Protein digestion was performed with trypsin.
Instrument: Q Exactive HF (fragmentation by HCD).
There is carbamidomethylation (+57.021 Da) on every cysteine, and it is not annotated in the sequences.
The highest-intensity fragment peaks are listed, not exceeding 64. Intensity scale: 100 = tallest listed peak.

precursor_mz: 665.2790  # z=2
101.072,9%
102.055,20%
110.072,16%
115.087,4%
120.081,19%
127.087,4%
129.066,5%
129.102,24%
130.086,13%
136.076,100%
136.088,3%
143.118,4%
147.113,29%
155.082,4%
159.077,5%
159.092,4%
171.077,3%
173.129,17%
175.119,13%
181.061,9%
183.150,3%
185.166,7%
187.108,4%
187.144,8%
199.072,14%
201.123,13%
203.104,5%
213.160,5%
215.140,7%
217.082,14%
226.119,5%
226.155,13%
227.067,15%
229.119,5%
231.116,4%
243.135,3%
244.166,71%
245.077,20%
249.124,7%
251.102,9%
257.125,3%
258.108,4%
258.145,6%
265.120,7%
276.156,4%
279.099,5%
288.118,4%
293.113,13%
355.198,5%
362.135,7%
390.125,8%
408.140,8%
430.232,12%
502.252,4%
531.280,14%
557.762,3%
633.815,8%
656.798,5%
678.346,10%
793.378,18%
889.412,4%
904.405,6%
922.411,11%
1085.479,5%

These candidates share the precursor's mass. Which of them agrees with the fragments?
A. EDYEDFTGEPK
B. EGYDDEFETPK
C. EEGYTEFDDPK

A, which is EDYEDFTGEPK. Ion matches (b and y): 10 for A, 2 for B and 2 for C.

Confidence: 99%
Identified fragments: 102.06 a1; 120.08 immonium F; 129.10 y1-H2O; 130.09 y1-NH3; 136.08 immonium Y; 147.11 y1; 159.08 int. TG; 217.08 a2; 226.16 y2-H2O; 227.07 b2-H2O; 244.17 y2; 245.08 b2; 249.12 int. FT; 251.10 int. DY-CO; 265.12 int. YE-CO; 279.10 int. DY; 288.12 int. TGE; 293.11 int. YE; 355.20 y3-H2O; 408.14 b3; 430.23 y4; 531.28 y5; 678.35 y6; 793.38 y7; 904.41 y8-H2O; 922.41 y8; 1085.48 y9